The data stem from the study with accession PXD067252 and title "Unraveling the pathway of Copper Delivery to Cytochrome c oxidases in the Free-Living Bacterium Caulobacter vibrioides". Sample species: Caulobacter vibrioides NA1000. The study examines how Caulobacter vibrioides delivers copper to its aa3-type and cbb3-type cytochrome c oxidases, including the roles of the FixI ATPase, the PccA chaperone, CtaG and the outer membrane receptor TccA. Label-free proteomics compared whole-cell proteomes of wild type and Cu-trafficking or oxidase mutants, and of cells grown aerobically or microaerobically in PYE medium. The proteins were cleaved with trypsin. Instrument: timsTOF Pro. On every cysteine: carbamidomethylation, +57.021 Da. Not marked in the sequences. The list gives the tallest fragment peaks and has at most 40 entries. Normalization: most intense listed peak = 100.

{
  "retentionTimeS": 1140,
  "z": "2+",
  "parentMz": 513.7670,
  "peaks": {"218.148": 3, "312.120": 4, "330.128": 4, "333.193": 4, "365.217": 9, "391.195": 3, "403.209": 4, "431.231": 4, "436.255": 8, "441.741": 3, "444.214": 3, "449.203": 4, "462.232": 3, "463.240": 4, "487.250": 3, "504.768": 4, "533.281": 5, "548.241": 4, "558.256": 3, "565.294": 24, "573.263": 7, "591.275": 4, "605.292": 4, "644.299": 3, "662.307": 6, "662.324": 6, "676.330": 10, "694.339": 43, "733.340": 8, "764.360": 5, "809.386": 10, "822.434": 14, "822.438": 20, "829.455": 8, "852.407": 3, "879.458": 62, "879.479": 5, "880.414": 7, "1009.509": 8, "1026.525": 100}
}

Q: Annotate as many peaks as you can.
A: 218.148 y2; 365.217 y3; 436.255 y4; 565.294 y5; 694.339 y6; 822.434 y7; 879.458 y8; 333.193 b3; 462.232 b4; 591.275 b5; 662.307 b6; 809.386 b7; 880.414 b8; 676.330 y6-H2O; 403.209 y7-NH3²⁺; 431.231 y8-H2O²⁺; 573.263 b5-H2O; 644.299 b6-H2O; 504.768 parent-H2O²⁺; 1026.525 parent; 312.120 internal EEA-H2O; 330.128 internal EEA

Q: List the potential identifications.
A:
- FGKEEAFAK	99%

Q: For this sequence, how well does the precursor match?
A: Calculated m/z: 513.7664; error: +1.2 ppm.